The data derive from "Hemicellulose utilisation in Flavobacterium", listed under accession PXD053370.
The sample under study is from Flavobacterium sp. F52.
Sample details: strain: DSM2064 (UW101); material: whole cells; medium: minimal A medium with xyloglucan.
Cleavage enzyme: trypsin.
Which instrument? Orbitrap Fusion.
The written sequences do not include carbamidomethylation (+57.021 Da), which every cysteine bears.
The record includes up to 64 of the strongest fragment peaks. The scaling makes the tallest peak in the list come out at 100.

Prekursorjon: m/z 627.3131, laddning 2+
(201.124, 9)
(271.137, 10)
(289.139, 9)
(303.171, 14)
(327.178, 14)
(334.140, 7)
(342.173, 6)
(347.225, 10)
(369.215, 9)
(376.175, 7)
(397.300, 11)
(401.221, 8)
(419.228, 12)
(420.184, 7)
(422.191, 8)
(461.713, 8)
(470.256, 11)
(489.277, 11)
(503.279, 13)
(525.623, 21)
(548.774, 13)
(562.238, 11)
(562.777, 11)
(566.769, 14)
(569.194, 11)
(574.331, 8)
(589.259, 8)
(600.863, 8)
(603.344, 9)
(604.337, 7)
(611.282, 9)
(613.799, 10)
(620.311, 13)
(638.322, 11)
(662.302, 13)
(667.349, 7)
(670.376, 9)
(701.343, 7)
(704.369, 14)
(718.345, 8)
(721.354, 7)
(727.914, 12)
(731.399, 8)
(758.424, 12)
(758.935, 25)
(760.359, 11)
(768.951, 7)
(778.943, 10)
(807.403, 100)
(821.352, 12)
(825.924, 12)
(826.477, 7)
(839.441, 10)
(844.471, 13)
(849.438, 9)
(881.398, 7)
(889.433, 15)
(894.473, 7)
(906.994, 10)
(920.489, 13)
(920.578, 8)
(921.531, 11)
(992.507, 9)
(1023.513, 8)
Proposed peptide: GEFLPFMIGDK (fairly high); or GEFIPFMIGDK (very low)
PTMs: none
Molecular formula: C59H88N12O16S
Calculated monoisotopic mass: 1252.6162 Da
Error: -3.6 ppm
Explained intensity: 17%
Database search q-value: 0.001
Neutral mass: 1252.612 Da
Fragment ions, taking the likeliest candidate: {"334.140": "b3", "807.403": "y7", "920.489": "y8", "992.507": "b9"}